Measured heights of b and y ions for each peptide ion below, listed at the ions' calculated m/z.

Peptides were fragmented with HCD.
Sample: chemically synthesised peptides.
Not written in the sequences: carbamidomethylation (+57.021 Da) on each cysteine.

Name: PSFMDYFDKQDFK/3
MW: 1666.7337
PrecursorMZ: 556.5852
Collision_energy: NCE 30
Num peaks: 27
147.113 25 y1+
185.092 27 b2+
294.181 100 y2+
332.160 12 b3+
333.184 5 y5++
390.698 3 y6++
409.208 8 y3+
463.201 4 b4+
464.232 6 y7++
537.267 12 y4+
545.764 23 y8++
578.228 30 b5+
603.277 14 y9++
665.362 15 y5+
668.798 33 y10++
687.787 34 b11++
741.291 10 b6+
742.332 46 y11++
780.389 28 y6+
785.848 87 y12++
888.360 2 b7+
927.457 20 y7+
1003.387 5 b8+
1090.520 10 y8+
1131.482 2 b9+
1205.547 16 y9+
1336.588 7 y10+

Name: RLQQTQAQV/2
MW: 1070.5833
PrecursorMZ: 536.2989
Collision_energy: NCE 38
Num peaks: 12
118.086 22 y1+
246.145 11 y2+
263.658 5 b4++
270.192 23 b2+
314.182 27 b5++
398.251 57 b3+
413.730 12 b7++
526.310 65 b4+
627.357 50 b5+
755.416 100 b6+
826.453 60 b7+
954.512 15 b8+

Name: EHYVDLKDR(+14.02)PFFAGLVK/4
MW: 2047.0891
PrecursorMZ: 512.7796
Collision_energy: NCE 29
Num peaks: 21
147.113 23 y1+
246.181 8 y2+
267.109 19 b2+
416.287 2 y4+
430.172 11 b3+
431.256 5 y11+++
439.760 1 y8++
468.950 100 y12+++
487.324 4 y5+
507.293 4 y13+++
524.819 2 y9++
540.315 7 y14+++
582.332 44 y10++
594.670 16 y15+++
640.356 6 y16+++
644.267 19 b5+
646.380 25 y11++
702.922 4 y12++
760.435 9 y13++
845.423 14 b14++
901.965 5 b15++

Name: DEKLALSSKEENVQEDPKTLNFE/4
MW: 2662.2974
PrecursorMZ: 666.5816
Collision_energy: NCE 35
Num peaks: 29
148.060 100 y1+
245.077 12 b2+
295.129 43 y2+
409.172 2 y3+
424.729 2 y7++
486.256 25 b4+
551.293 4 b10++
557.293 21 b5+
607.295 1 y15+++
615.814 10 b11++
660.328 2 y11++
665.316 2 y17+++
670.377 14 b6+
672.836 26 b12++
703.011 2 y18+++
714.690 2 b19+++
722.370 8 b13++
752.385 3 b20+++
757.409 4 b7+
764.385 2 y20+++
786.399 5 b14++
790.399 3 b21+++
844.441 3 b8+
848.451 12 y7+
850.921 3 b15++
908.434 10 b16++
910.439 3 y15++
956.960 2 b17++
1101.579 2 b10+

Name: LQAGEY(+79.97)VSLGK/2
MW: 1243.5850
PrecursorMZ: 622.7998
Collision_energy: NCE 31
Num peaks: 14
147.113 4 y1+
204.134 12 y2+
242.150 53 b2+
313.187 10 b3+
317.218 5 y3+
404.250 20 y4+
466.710 7 y8++
502.228 3 y9++
503.319 7 y5+
566.258 4 y10++
746.348 11 y6+
875.391 5 y7+
932.412 39 y8+
1003.450 100 y9+

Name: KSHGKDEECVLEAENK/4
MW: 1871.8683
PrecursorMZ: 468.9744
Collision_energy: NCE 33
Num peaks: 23
147.113 8 y1+
216.134 7 b2+
231.121 3 y4++
261.156 37 y2+
304.479 3 b8+++
352.185 4 y6++
353.193 9 b3+
357.822 13 b9+++
390.198 10 y3+
391.693 3 b7++
410.215 2 b4+
456.215 21 b8++
461.235 51 y4+
536.230 100 b9++
538.310 3 b5+
585.764 73 b10++
590.278 72 y5+
642.306 8 b11++
653.337 5 b6+
703.362 35 y6+
802.430 2 y7+
911.422 4 b8+
1071.452 2 b9+

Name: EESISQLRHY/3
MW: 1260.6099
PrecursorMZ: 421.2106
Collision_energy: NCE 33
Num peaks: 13
182.081 18 y1+
259.092 2 b2+
319.140 13 y2+
358.696 5 y5++
402.212 83 y6++
458.754 11 y7++
475.241 19 y3+
502.270 16 y8++
588.325 45 y4+
716.384 20 y5+
787.383 4 b7+
803.416 100 y6+
916.500 2 y7+

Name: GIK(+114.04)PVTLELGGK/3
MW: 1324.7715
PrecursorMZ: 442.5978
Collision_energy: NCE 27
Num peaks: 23
147.113 16 y1+
171.113 26 b2+
204.134 22 y2+
261.156 90 y3+
308.687 6 y6++
355.713 4 b6++
359.211 10 y7++
374.240 61 y4+
408.745 9 y8++
413.251 50 b3+
457.271 16 y9++
476.777 6 b8++
503.282 100 y5+
510.303 14 b4+
578.340 26 y10++
609.372 40 b5+
616.366 74 y6+
710.420 42 b6+
717.414 87 y7+
816.483 19 y8+
823.504 9 b7+
913.535 9 y9+
952.546 5 b8+

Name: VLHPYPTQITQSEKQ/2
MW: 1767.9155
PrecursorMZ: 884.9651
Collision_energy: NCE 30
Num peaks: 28
147.076 8 y1+
213.160 2 b2+
275.171 18 y2+
350.219 100 b3+
404.214 3 y3+
447.271 2 b4+
491.246 6 y4+
525.293 1 b9++
575.816 2 b10++
580.301 2 y10++
610.335 9 b5+
619.305 3 y5+
683.362 2 b12++
710.359 6 y12++
720.352 10 y6+
778.889 13 y13++
833.436 3 y7+
936.494 5 b8+
961.495 1 y8+
1049.578 6 b9+
1062.543 1 y9+
1150.625 3 b10+
1159.595 19 y10+
1278.684 4 b11+
1322.659 4 y11+
1365.716 2 b12+
1419.711 41 y12+
1494.759 6 b13+

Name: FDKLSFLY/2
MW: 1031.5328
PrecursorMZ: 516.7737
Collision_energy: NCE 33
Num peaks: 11
182.081 100 y1+
263.103 4 b2+
295.165 17 y2+
296.160 2 b5++
391.198 9 b3+
504.282 14 b4+
591.314 16 b5+
738.382 53 b6+
770.445 7 y6+
851.466 18 b7+
885.472 6 y7+

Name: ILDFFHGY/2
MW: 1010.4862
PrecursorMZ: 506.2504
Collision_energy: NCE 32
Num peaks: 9
182.081 4 y1+
227.175 24 b2+
239.103 3 y2+
342.202 8 b3+
376.162 100 y3+
523.230 22 y4+
670.298 20 y5+
785.325 85 y6+
898.409 50 y7+

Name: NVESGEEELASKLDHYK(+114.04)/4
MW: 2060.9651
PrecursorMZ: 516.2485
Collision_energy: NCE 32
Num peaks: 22
214.119 100 b2+
261.156 59 y1+
343.161 38 b3+
424.219 75 y2+
459.246 20 y6++
502.762 45 y7++
538.280 72 y8++
561.278 42 y3+
573.944 15 y14+++
594.822 65 y9++
601.279 13 b16+++
659.344 57 y10++
676.305 26 y4+
723.865 93 y11++
788.386 61 y12++
789.389 65 y5+
816.897 73 y13++
860.413 47 y14++
917.484 26 y6+
1004.516 50 y7+
1075.553 49 y8+
1188.637 12 y9+

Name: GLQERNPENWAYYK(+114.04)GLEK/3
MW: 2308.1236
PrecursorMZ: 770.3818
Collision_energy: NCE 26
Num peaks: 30
147.113 11 y1+
171.113 7 b2+
276.155 7 y2+
299.171 6 b3+
446.261 26 y4+
462.730 8 b8++
507.766 14 y7++
519.752 18 b9++
543.285 9 y8++
584.315 5 b5+
612.791 32 b10++
636.325 9 y9++
648.310 31 b11++
688.399 26 y5+
698.358 22 b6+
729.842 6 b12++
806.394 7 y12++
851.462 48 y6+
924.453 27 b8+
932.442 7 b14++
941.466 10 y14++
1005.987 19 y15++
1014.525 100 y7+
1038.496 49 b9+
1070.016 15 y16++
1085.563 62 y8+
1224.576 7 b10+
1271.642 12 y9+
1295.613 14 b11+
1385.685 15 y10+